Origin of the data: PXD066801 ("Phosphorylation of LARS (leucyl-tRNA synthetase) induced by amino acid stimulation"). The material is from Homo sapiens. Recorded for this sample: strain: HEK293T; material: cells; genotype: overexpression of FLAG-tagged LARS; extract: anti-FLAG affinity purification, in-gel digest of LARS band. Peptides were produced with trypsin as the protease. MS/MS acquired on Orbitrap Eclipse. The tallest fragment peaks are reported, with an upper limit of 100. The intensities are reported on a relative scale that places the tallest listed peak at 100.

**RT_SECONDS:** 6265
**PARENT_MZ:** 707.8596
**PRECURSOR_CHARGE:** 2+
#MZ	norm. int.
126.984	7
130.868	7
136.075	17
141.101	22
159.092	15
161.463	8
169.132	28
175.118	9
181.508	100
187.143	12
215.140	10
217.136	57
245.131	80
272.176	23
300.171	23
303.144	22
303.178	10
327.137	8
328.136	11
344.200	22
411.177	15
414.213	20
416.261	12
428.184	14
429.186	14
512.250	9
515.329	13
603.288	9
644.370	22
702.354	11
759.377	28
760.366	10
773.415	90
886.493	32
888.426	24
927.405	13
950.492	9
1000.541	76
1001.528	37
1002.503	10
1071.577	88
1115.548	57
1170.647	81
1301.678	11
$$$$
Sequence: IWNLEGVQTAHF
Match probability: 0.99
Lower-ranked matches: none close
Modifications: none | Elemental formula: C66H95N17O18 | Calculated mass: 1413.7041 Da | Bond coverage: 7 of 11 | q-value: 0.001 | Protein match: Nucleoporin Nup37 (NUP37, Q8NFH4) | Measured neutral mass: 1413.705 Da
Peak labels:
* 159.092 = Imm-W
* 272.176 = a2
* 300.171 = b2
* 303.144 = y2
* 414.213 = b3
* 603.288 = y5
* 702.354 = y6
* 759.377 = y7
* 888.426 = y8
* 1115.548 = y10